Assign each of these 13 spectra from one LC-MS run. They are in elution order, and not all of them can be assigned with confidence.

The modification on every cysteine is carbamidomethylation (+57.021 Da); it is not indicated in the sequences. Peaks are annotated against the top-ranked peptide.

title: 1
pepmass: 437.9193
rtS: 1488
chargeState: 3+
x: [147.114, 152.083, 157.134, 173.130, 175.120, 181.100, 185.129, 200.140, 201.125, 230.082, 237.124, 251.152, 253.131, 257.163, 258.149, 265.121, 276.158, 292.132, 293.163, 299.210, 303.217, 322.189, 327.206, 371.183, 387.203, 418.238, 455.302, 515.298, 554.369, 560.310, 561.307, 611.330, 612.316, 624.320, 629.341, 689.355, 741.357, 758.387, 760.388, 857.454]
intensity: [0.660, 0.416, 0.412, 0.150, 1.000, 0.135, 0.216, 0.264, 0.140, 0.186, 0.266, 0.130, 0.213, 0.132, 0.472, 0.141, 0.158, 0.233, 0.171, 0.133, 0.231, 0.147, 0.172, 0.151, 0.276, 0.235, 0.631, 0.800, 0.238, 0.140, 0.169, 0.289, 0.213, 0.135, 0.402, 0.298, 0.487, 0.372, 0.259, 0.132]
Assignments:
147.114  y(1) +K
303.217  y(2) +R
515.298  y(4) +PD
258.149  y(4)++
629.341  y(5) +N
758.387  y(6) +E
857.454  y(7) +V
200.140  b(2) +KA
299.210  b(3) +V
455.302  b(5) +GV
554.369  b(6) +V
611.330  y(5)-H2O
612.316  y(5)-NH3
741.357  y(6)-NH3
371.183  y(6)-NH3++
327.206  internal-AVGV
Likeliest peptide: KAVGVVENPDRK
Assignment confidence: 99%

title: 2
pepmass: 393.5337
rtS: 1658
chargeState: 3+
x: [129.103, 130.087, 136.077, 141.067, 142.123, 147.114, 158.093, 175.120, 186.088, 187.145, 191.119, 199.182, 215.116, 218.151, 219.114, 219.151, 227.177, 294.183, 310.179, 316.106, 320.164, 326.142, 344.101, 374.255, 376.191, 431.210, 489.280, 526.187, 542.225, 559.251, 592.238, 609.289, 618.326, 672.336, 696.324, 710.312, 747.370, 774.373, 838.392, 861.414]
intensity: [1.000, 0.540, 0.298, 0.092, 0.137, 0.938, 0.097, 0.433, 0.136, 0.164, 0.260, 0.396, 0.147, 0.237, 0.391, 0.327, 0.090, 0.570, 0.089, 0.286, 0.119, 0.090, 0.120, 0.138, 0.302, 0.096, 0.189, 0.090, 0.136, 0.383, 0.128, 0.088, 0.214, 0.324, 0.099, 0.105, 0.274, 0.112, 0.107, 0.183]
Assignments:
175.120  y(1) +R
374.255  y(3) +AK
489.280  y(4) +D
618.326  y(5) +E
747.370  y(6) +E
861.414  y(7) +N
431.210  y(7)++
158.093  y(1)-NH3
219.151  a(2)
Likeliest peptide: VFANEEDAKR
Assignment confidence: 99%

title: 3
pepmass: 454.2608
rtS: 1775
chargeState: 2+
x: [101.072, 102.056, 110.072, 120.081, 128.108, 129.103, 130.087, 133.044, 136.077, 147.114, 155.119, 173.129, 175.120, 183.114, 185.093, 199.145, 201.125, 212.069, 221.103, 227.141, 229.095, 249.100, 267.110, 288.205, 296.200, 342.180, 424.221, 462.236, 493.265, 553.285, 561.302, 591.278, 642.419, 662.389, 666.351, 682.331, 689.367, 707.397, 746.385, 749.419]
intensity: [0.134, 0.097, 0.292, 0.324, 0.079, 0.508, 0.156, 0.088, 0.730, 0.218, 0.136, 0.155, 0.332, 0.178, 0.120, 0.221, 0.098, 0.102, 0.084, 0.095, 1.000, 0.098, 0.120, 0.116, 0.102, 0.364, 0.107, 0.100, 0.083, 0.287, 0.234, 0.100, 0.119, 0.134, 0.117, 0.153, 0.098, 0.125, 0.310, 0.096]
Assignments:
147.114  y(1) +K
493.265  y(5)
707.397  y(7) +TL
201.125  b(2) +VT
129.103  y(1)-H2O
130.087  y(1)-NH3
183.114  b(2)-H2O
173.129  a(2)
Likeliest peptide: VTTLTASSK
Assignment confidence: 70%
Other contenders: TVVSISSSK (10%); VTVSSISSK (5%)

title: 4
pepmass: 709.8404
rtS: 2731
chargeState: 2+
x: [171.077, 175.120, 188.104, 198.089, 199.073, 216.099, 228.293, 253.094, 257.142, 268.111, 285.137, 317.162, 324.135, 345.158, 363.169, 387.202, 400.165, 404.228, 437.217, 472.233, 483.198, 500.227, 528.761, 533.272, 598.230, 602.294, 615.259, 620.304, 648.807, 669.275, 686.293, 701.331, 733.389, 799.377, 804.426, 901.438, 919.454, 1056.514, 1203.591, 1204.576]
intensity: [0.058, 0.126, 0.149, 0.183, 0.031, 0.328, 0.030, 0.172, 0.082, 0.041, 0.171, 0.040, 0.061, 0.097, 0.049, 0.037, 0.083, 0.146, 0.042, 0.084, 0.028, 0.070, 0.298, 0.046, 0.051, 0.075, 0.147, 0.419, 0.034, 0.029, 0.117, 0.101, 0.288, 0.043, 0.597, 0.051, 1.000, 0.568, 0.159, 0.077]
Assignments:
175.120  y(1) +R
404.228  y(3) +TQ
533.272  y(4) +E
620.304  y(5) +S
733.389  y(6) +I
804.426  y(7) +A
919.454  y(8) +D
1056.514  y(9) +H
528.761  y(9)++
1203.591  y(10) +F
602.294  y(10)++
216.099  b(2) +NT
363.169  b(3) +F
500.227  b(4) +H
615.259  b(5) +D
686.293  b(6) +A
799.377  b(7) +I
387.202  y(3)-NH3
901.438  y(8)-H2O
198.089  b(2)-H2O
199.073  b(2)-NH3
345.158  b(3)-H2O
483.198  b(4)-NH3
598.230  b(5)-NH3
188.104  a(2)
472.233  a(4)
701.331  precursor-NH3++
253.094  internal-HD
257.142  internal-FH-CO
285.137  internal-FH
324.135  internal-HDA
400.165  internal-FHD
437.217  internal-HDAI
Likeliest peptide: NTFHDAISETQR
Assignment confidence: 99%

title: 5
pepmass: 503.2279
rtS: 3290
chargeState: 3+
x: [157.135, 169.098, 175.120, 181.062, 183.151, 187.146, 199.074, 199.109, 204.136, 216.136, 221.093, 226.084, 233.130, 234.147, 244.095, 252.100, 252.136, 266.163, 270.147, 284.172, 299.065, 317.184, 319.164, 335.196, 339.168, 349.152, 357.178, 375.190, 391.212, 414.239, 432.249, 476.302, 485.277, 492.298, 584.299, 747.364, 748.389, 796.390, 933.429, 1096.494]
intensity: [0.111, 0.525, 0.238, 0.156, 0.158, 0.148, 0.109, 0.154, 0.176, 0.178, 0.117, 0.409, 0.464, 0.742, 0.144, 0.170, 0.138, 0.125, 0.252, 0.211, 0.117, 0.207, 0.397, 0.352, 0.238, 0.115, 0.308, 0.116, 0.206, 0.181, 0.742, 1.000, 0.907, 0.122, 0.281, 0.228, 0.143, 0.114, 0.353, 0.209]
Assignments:
284.172  y(2) +HK
584.299  y(5) +GGW
747.364  y(6) +Y
933.429  y(8) +GE
1096.494  y(9) +Y
244.095  b(2) +EN
266.163  y(2)-H2O
226.084  b(2)-H2O
Likeliest peptide: ENAPYGEYGGWHK
Assignment confidence: 99%

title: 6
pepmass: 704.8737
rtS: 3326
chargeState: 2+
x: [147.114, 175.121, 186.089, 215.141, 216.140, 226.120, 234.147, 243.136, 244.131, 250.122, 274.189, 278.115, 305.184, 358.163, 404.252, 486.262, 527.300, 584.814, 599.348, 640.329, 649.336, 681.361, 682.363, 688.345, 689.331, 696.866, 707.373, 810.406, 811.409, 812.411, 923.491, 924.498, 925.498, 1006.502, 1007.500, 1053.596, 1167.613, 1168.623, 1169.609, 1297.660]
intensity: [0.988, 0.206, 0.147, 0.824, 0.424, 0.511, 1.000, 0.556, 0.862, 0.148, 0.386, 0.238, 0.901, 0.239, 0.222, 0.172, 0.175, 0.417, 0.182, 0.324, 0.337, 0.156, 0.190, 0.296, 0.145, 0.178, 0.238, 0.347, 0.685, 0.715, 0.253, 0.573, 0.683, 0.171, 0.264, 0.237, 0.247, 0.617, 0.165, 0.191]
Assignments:
147.114  y(1) +K
234.147  y(2) +S
305.184  y(3) +A
404.252  y(4) +V
681.361  y(6) +NY
810.406  y(7) +E
923.491  y(8) +I
243.136  b(2) +IE
358.163  b(3) +D
486.262  b(4) +K
599.348  b(5) +I
215.141  a(2)
Likeliest peptide: IEDKIENYVASK
Assignment confidence: 99%

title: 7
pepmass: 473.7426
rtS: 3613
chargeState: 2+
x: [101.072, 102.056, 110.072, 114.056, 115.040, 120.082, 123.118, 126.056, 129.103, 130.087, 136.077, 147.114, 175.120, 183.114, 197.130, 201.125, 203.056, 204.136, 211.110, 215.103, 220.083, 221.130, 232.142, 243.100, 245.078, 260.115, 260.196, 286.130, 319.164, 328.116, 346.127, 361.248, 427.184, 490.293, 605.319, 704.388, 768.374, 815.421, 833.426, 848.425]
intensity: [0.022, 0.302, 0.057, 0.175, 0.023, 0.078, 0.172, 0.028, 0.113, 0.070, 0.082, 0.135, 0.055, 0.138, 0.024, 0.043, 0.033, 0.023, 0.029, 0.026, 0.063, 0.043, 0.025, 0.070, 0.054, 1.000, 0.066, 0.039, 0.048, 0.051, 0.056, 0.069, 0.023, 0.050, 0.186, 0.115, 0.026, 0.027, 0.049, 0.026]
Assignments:
147.114  y(1) +K
260.196  y(2) +L
361.248  y(3) +T
490.293  y(4) +E
605.319  y(5) +D
704.388  y(6) +V
833.426  y(7) +E
114.056  b(1) +(ac)-A
243.100  b(2) +E
129.103  y(1)-H2O
130.087  y(1)-NH3
815.421  y(7)-H2O
215.103  a(2)
328.116  internal-DET-H2O
346.127  internal-DET
102.056  imm(E)
Likeliest peptide: (ac)-AEVDETLK
Assignment confidence: 99%

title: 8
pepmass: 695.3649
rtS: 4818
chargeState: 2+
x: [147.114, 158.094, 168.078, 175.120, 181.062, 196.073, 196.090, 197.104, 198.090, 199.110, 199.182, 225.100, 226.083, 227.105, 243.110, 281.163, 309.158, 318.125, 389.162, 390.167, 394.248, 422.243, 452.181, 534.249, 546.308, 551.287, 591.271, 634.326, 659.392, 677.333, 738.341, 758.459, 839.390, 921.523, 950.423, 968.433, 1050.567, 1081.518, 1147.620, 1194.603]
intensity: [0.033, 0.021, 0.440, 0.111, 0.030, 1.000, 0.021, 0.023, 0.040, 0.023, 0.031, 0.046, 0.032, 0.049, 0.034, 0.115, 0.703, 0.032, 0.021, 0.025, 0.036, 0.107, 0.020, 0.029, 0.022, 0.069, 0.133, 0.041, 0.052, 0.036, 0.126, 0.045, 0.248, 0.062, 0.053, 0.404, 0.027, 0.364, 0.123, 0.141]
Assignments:
175.120  y(1) +R
546.308  y(5)
659.392  y(6) +L
758.459  y(7) +V
921.523  y(8) +Y
1050.567  y(9) +E
1147.620  y(10) +P
243.110  b(2) +QN
158.094  y(1)-NH3
225.100  b(2)-H2O
226.083  b(2)-NH3
452.181  b(4)-NH3
Likeliest peptide: QNPEYVLNLGSR
Assignment confidence: 90%

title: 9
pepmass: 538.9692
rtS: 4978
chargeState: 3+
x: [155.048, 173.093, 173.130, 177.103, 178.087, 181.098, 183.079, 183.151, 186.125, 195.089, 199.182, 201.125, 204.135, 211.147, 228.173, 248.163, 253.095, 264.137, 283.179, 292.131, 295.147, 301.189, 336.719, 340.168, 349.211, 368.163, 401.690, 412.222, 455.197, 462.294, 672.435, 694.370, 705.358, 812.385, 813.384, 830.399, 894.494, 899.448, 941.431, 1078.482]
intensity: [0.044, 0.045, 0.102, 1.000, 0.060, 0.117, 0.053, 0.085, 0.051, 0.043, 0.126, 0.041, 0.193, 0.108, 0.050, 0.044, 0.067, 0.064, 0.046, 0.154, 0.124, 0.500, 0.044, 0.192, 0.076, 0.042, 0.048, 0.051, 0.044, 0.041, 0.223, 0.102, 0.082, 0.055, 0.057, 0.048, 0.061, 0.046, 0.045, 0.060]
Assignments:
248.163  y(2) +TK
349.211  y(3) +T
462.294  y(4) +L
672.435  y(6) +PL
336.719  y(6)++
830.399  b(7)
812.385  b(7)-H2O
813.384  b(7)-H2O isotope
Likeliest peptide: YSLHNNTLPLLTTK
Assignment confidence: 90%

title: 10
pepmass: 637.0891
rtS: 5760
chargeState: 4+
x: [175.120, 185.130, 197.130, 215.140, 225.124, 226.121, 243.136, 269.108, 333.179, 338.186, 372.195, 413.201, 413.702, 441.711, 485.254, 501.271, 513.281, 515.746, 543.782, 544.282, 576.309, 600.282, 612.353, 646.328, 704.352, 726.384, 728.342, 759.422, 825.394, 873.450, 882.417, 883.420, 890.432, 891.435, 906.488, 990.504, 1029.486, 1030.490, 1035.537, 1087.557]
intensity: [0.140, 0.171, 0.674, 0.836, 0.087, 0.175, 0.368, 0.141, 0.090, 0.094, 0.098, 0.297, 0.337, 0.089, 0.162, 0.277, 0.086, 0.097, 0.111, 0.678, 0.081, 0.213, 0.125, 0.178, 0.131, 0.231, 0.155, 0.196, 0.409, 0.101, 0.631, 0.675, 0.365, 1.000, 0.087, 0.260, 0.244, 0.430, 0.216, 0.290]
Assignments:
646.328  y(5)
269.108  b(2) +MH
Likeliest peptide: MHPVVLTPTISSHSIEGIPCIEK
Assignment confidence: 45%
Probable co-eluting peptide: ELFGPQDFYR [z=2] - y(1) 175.120, b(2) 243.136, y(3) 485.254, y(4) 600.282, y(6) 825.394, y(8) 1029.486

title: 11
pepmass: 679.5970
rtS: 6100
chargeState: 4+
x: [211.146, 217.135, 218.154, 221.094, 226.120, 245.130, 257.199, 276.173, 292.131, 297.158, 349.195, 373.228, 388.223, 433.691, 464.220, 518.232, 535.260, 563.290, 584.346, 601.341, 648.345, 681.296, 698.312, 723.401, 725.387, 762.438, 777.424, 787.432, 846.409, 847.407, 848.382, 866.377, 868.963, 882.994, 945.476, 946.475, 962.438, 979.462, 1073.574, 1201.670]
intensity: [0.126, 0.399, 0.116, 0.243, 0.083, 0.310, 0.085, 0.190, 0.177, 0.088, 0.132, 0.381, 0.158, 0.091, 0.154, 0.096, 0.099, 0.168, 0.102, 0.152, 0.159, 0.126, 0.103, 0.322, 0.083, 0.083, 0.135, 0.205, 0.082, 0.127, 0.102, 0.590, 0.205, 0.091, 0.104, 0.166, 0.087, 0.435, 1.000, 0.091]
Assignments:
218.154  y(2) +AK
349.195  y(3) +M
464.220  y(4) +D
563.290  y(5) +V
777.424  y(7) +TL
1073.574  y(10) +PAQ
1201.670  y(11) +K
601.341  y(11)++
723.401  y(13)++ +PF
787.432  y(15)++ +GA
868.963  y(16)++ +Y
518.232  b(4)
681.296  b(5) +Y
866.377  b(7) +QG
433.691  b(7)++
979.462  b(8) +L
962.438  b(8)-NH3
217.135  internal-PF-CO
221.094  internal-YG
226.120  internal-GAP
245.130  internal-PF
276.173  internal-FK
292.131  internal-YQ
297.158  internal-PAQ
373.228  internal-PFK
Likeliest peptide: KMEEYQGLYGAPFKPAQTLVDMAK
Assignment confidence: 99%

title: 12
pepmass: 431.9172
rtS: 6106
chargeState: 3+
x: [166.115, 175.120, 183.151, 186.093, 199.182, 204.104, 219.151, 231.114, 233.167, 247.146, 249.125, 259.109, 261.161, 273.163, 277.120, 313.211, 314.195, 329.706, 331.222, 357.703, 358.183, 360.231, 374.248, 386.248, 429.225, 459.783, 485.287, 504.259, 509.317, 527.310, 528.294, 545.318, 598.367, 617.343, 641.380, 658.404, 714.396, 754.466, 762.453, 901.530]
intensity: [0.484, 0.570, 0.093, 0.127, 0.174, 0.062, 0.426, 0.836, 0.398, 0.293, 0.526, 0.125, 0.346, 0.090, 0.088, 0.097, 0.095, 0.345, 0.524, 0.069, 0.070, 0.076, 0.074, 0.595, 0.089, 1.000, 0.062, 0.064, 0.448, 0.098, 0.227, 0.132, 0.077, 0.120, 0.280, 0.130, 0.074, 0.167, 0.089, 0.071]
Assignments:
175.120  y(1) +R
331.222  y(2) +R
166.115  y(2)++
545.318  y(4) +VD
273.163  y(4)++
658.404  y(5) +I
329.706  y(5)++
386.248  y(6)++ +L
459.783  y(7)++ +F
509.317  y(8)++ +V
277.120  b(2) +EF
313.211  y(2)-H2O
314.195  y(2)-NH3
429.225  y(3)-NH3
527.310  y(4)-H2O
528.294  y(4)-NH3
641.380  y(5)-NH3
754.466  y(6)-NH3
901.530  y(7)-NH3
259.109  b(2)-H2O
358.183  b(3)-H2O
249.125  a(2)
219.151  internal-FV-CO
233.167  internal-FL-CO
247.146  internal-FV
261.161  internal-FL
360.231  internal-VFL
374.248  internal-FLI
Likeliest peptide: EFVFLIVDRR
Assignment confidence: 99%

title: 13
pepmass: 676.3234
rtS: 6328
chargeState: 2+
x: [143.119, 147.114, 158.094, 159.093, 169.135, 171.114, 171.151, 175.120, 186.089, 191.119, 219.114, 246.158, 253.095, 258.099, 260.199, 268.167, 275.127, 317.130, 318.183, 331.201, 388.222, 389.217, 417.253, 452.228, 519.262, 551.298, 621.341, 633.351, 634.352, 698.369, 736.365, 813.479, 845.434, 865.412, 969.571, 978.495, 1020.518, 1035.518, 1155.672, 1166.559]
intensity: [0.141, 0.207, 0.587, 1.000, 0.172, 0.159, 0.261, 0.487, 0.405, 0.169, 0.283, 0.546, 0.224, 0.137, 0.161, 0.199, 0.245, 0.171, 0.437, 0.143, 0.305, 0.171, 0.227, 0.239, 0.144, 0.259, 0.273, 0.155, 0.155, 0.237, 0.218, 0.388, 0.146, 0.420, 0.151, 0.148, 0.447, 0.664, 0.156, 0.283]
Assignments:
175.120  y(1) +R
246.158  y(2) +A
621.341  y(5) +LFD
736.365  y(6) +D
865.412  y(7) +E
978.495  y(8) +I
1035.518  y(9) +G
1166.559  y(10) +M
186.089  b(2) +NA
317.130  b(3) +M
158.094  a(2)
Likeliest peptide: NAMGIEDLFDAR
Assignment confidence: 99%

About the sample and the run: The sample was obtained from Bombyx mori. Recorded for this sample: material: whole animal; time: egg, freshly laid (white); stage: egg. Digestion protease: trypsin. Instrument and fragmentation method: Orbitrap Exploris 480, HCD.